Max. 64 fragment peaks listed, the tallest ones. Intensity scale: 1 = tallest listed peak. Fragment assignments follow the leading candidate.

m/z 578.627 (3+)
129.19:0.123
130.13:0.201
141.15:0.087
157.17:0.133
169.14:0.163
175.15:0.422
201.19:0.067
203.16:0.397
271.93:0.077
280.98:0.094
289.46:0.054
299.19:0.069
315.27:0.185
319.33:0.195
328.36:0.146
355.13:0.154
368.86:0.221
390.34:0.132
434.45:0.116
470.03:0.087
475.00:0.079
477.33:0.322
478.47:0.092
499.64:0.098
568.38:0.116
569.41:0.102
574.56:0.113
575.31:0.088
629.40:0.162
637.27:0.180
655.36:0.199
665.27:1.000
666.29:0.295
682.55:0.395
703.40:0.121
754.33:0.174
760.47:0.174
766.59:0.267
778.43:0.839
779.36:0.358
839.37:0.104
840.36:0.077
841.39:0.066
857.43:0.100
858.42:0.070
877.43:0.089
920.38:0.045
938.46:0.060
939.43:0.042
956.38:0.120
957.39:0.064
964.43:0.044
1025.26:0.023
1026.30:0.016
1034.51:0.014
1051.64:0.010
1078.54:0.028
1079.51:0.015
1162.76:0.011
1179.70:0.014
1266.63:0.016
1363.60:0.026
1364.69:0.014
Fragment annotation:
157.17  y1-H2O
175.15  y1
203.16  b2
390.34  y3
470.03  b10-H2O^2
477.33  y4
478.47  y4+i
629.40  b13^2
665.27  y6
666.29  y6+i
682.55  y13^2
760.47  y7-H2O
766.59  y15^2
778.43  y7
779.36  y7+i
857.43  b9
858.42  b9+i
877.43  y8
938.46  b10-H2O
956.38  b10
957.39  b10+i
964.43  y9
1078.54  y10
1079.51  y10+i
1179.70  y11
1266.63  y12
1363.60  y13
1364.69  y13+i
Best candidate: TTPAPSTNSVLSTSTNR
Match probability: 0.99
Also possible: none in contention
Calculated monoisotopic mass: 1732.8592 Da
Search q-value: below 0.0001
From protein: Serine/threonine-protein kinase MARK2 (Mark2, Q05512)

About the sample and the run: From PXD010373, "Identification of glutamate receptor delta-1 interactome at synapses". Biological source: Mus musculus. The sample: strain: Swiss; material: brain synaptic membrane fraction; time: postnatal day 15; extract: immunoprecipitation, on-bead tryptic digest. Digestion was done with trypsin. The spectra come from Orbitrap Fusion Lumos, and fragmentation was by HCD. Expect fragment mass errors of up to 0.5 m/z.